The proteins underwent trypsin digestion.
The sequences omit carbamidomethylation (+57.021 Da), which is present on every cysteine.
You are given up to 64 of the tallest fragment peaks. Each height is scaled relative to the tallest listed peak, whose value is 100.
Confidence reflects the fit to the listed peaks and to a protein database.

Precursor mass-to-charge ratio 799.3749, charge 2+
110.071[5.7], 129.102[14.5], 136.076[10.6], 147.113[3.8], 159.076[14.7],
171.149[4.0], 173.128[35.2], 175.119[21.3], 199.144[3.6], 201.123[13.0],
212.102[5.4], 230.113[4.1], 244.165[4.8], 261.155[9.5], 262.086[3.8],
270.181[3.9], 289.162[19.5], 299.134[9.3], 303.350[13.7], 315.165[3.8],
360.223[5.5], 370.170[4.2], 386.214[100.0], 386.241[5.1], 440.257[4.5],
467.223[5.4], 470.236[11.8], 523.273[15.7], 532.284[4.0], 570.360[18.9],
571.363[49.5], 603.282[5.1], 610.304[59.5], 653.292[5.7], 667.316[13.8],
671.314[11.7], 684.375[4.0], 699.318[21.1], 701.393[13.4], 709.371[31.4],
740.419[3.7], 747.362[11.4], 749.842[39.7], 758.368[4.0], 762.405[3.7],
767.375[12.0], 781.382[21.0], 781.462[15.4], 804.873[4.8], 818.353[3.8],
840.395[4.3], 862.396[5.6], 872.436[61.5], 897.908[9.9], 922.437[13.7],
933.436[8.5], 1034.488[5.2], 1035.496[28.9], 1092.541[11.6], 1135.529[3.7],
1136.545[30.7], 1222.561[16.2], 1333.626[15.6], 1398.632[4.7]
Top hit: SIGGM[Oxidation]TYYVSHPGGR, 99%
Elemental formula: C69H104N20O22S; Monoisotopic mass: 1596.7355 Da; Explained intensity: 54%; Backbone bonds with an ion: 11 of 14; Observed mass: 1596.735 Da; Order not fixed by the main ion series: S1-I2
What each peak is: 175.119 = y1, 289.162 = y3, 386.214 = y4, 523.273 = y5, 610.304 = y6, 709.371 = y7, 872.436 = y8, 1035.496 = y9, 1136.545 = y10, 699.318 = y13 2+, 201.123 = b2, 315.165 = b4, 1333.626 = y13-CH4SO, 667.316 = y13-CH4SO 2+, 173.128 = a2, 767.375 = precursor-CH4SO 2+, 212.102 = internal PGG, 262.086 = internal GGM[Oxidation], 110.071 = imm. H, 136.076 = imm. Y